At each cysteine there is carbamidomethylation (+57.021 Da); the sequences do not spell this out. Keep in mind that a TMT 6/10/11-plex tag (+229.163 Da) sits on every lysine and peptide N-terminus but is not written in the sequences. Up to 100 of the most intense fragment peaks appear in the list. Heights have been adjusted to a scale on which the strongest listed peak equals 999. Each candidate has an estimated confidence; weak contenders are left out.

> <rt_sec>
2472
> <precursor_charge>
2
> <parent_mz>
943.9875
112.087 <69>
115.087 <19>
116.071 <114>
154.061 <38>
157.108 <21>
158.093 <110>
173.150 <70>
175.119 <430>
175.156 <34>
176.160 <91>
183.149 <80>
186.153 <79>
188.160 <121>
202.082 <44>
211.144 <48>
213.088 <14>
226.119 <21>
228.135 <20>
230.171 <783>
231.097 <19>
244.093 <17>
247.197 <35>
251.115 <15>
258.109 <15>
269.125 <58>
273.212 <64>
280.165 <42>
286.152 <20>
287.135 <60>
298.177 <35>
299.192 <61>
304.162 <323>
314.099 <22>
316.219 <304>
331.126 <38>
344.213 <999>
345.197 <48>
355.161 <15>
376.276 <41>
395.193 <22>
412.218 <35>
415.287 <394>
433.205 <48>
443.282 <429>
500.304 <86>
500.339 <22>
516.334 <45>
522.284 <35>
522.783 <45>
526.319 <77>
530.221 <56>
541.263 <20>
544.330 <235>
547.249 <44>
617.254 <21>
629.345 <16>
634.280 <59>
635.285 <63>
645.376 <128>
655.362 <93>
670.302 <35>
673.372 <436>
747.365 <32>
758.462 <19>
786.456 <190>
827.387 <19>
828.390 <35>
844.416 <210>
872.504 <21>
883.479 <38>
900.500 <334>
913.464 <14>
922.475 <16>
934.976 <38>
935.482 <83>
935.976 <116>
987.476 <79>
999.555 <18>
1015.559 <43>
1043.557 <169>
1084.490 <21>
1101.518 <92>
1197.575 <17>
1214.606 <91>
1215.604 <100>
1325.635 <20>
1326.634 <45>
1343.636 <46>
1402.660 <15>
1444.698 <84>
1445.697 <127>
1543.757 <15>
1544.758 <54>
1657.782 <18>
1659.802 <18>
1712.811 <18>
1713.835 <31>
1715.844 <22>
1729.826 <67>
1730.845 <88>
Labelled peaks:
| m/z | ion |
|---|---|
| 175.119 | y1+ |
| 304.162 | y2+ |
| 433.205 | y3+ |
| 547.249 | y4+ |
| 634.280 | y5+ |
| 747.365 | y6+ |
| 844.416 | y7+ |
| 987.476 | y8+ |
| 1101.518 | y9+ |
| 1214.606 | y10+ |
| 1343.636 | y11+ |
| 1444.698 | y12+ |
| 1543.757 | y13+ |
| 344.213 | b1+ |
| 443.282 | b2+ |
| 544.330 | b3+ |
| 673.372 | b4+ |
| 786.456 | b5+ |
| 900.500 | b6+ |
| 1043.557 | b7+ |
| 157.108 | y1-H2O+ |
| 158.093 | y1-NH3+ |
| 286.152 | y2-H2O+ |
| 287.135 | y2-NH3+ |
| 530.221 | y4-NH3+ |
| 617.254 | y5-NH3+ |
| 827.387 | y7-NH3+ |
| 1084.490 | y9-NH3+ |
| 1197.575 | y10-NH3+ |
| 1325.635 | y11-H2O+ |
| 526.319 | b3-H2O+ |
| 655.362 | b4-H2O+ |
| 883.479 | b6-NH3+ |
| 316.219 | a1+ |
| 415.287 | a2+ |
| 516.334 | a3+ |
| 645.376 | a4+ |
| 758.462 | a5+ |
| 872.504 | a6+ |
| 1015.559 | a7+ |
| 934.976 | precursor-H2O++ |
| 935.482 | precursor-NH3++ |
| 183.149 | PL-CO internal |
| 202.082 | SN internal |
| 211.144 | PL internal |
| 213.088 | TE-H2O internal |
| 228.135 | LN internal |
| 231.097 | TE internal |
| 244.093 | NE internal |
| 258.109 | NE[+14.0157] internal |
| 280.165 | PLS-H2O internal |
| 298.177 | PLS internal |
| 331.126 | SNE internal |
| 355.161 | NE[+14.0157]P internal |
| 412.218 | PLSN internal |
| 541.263 | PLSNE internal |
| 670.302 | PLSNEE internal |
| 112.087 | imm(R-NH3) |
| 230.171 | intact tag |
| 935.976 | precursor-NH3++ M+1 |
| 1215.604 | y10+ M+1 |
| 1445.697 | y12+ M+1 |
Putative peptide: NVTELNE[+14.0157]PLSNEER
Reliability: 0.90
Modified residues: methylation on E7 | Formula: C76[13C]4H132N21[15N]O30 | Mass error: +1.1 ppm | Intensity explained: 82% | Bond coverage: 13 of 13 | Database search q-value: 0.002 | From protein: 14-3-3 protein gamma (Ywhag, P61982) | Organism: Mus musculus | Neutral mass: 1885.960 Da | Residues whose order the peaks leave open: none

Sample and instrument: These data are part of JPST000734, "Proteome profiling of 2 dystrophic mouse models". Biological source: Mus musculus. For digestion, trypsin was used. The instrument in this experiment was Q Exactive; ions were fragmented by HCD.